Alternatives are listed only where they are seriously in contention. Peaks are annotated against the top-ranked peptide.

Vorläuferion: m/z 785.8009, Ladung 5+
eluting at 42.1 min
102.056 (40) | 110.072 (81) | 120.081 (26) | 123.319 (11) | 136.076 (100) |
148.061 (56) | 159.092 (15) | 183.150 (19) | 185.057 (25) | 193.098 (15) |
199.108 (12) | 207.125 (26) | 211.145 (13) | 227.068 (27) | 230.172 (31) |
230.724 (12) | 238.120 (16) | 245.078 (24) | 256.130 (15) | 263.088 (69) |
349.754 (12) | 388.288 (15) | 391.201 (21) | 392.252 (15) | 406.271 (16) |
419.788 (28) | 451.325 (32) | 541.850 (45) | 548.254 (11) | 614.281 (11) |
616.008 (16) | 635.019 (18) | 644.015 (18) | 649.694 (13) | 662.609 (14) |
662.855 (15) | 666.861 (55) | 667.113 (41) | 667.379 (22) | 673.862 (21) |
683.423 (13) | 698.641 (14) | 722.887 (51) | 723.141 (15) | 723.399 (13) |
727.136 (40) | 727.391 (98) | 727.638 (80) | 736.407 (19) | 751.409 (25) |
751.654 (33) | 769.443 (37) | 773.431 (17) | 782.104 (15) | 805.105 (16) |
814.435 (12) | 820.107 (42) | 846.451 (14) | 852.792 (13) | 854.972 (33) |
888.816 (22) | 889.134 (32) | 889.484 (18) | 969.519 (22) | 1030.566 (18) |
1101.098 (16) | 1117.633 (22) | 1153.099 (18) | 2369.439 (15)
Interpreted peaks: 148.061 = y1 +E; 263.088 = y2 +D; 406.271 = b1 +(+304.21)-T; 419.788 = b2^2 +K(+304.21); 541.850 = b4^2 +PF; 683.423 = b6^2 +PW; 769.443 = b8^2 +GD; 854.972 = b10^2 +GN; 616.008 = b11^3 +H; 649.694 = b12^3 +T; 1030.566 = b13^2 +L; 736.407 = b14^3 +F; 782.104 = b15^3 +H; 820.107 = b16^3 +N; 245.078 = y2-H2O; 846.451 = b10-NH3^2; 238.120 = int. PTG-H2O; 256.130 = int. PTG; 102.056 = imm E; 110.072 = imm H; 120.081 = imm F; 136.076 = imm Y; 159.092 = imm W
Candidate: (+304.21)-TK(+304.21)PFPWGDGNHTLFHNPHVNPLPTGYEDE
Reliability: 90%
PTMs: a TMTpro tag on the N-terminus and a TMTpro tag on K2 | Calculated monoisotopic mass: 3923.9517 Da | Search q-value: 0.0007 | Protein match: Cytochrome c oxidase subunit 6A1, mitochondrial (Cox6a1, P43024) | Position in protein: 83-111 | Observed mass: 3923.968 Da

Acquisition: Species of origin: Mus musculus. Sample details: material: medial prefrontal cortex. Protease for the digest: trypsin. Measurements were performed with Orbitrap Fusion Lumos as the instrument.